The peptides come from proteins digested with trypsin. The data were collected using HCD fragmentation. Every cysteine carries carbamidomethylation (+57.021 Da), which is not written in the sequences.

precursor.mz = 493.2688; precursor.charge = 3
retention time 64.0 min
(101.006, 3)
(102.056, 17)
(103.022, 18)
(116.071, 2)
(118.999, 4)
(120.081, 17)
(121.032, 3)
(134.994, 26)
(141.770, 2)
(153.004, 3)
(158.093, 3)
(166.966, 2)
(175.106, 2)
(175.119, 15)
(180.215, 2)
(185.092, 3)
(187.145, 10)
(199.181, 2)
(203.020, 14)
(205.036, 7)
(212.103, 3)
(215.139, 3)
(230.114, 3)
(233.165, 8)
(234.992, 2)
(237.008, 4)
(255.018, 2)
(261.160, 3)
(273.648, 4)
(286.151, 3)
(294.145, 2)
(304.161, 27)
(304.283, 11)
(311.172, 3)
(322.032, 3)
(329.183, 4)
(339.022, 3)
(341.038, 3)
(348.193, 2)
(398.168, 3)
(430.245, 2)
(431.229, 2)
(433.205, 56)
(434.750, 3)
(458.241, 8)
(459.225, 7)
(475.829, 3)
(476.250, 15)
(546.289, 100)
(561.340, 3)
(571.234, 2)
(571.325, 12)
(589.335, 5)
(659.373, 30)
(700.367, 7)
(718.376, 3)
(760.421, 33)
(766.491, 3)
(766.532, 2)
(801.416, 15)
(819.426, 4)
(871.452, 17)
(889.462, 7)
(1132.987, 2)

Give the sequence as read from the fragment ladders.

The precursor appears at m/z 493.2688 with charge 3+; its neutral mass is 1476.785 Da.

Beginning at water plus a proton (19.018), read the y ions from the C-terminus:
y1 175.119: +156.101 = R
y2 304.161: +129.042 = E
y3 433.205: +129.044 = E
y4 546.289: +113.084 = L/I
y5 659.373: +113.084 = L/I
y6 760.421: +101.048 = T
y7 889.462: +129.041 = E
Intact peptide (MH+) less the final y ion: 588.33 = an open gap

b series, N-terminal residue first, counted from a proton (1.007):
b2 230.114: +229.107 = a gap that fits Q + T (order open)
b3 329.183: +99.069 = V
b4 476.250: +147.067 = F
b5 589.335: +113.085 = L/I
b6 718.376: +129.041 = E
b7 819.426: +101.050 = T

These steps get as far as <229.107>VFLETLLEER, leaving the gaps open. L stands for leucine or isoleucine, which have the same mass.

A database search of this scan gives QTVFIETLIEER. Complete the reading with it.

- QT: calculated 229.106, observed 229.107
Whole peptide: calculated 1476.782 Da, measured 1476.785.

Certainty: 0.99
Explained peaks: Imm-E (102.056), Imm-F (120.081), y1-NH3 (158.093), y1 (175.119), int TL-CO (187.145), b2-H2O (212.103), int TL (215.139), b2 (230.114), int FI-CO (233.165), int FI (261.160), y4++ (273.648), y2-H2O (286.151), y2 (304.161), b3-H2O (311.172), b3 (329.183), int TVF (348.193), y3 (433.205), b4-H2O (458.241), b4-NH3 (459.225), b4 (476.250), y4 (546.289), a5 (561.340), b5-H2O (571.325), b5 (589.335), y5 (659.373), b6-H2O (700.367), b6 (718.376), y6 (760.421), b7-H2O (801.416), b7 (819.426), y7-H2O (871.452), y7 (889.462)